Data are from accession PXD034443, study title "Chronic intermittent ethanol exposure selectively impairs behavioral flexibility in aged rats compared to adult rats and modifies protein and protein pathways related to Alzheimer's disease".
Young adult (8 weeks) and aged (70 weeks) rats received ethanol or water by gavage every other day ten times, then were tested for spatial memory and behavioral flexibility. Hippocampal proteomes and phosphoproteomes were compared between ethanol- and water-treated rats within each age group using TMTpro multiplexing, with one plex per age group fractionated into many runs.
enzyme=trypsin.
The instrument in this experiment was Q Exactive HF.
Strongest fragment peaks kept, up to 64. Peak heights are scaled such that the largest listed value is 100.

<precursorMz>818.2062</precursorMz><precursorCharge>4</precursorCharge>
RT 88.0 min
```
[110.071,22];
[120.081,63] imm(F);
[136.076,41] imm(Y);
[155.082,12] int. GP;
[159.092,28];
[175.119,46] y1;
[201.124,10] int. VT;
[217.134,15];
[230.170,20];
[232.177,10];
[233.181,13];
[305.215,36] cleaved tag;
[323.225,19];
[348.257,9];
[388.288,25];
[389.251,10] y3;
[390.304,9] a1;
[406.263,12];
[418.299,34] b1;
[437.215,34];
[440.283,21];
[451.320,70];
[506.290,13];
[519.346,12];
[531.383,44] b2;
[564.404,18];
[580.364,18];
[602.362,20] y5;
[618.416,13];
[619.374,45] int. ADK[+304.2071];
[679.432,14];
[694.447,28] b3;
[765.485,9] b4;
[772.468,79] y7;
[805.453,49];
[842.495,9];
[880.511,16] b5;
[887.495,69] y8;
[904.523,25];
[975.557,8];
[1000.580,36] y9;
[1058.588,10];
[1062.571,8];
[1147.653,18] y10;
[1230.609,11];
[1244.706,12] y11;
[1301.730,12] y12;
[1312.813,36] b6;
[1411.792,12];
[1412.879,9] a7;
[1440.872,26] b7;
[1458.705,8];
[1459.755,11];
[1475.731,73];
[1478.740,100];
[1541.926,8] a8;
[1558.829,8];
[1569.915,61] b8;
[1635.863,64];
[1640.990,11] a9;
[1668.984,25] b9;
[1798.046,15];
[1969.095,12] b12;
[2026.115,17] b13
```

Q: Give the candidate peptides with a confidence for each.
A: [+304.2071]-LIYADK[+304.2071]QEVQGDGPFLDGINVTIR, almost certain, 99%

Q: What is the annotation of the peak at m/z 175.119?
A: The ion y1 gives the peak at m/z 175.119; it corresponds to the last residue (R), charge 1+.

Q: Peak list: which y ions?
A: y1, y3, y5, y7, y8, y9, y10, y11 and y12.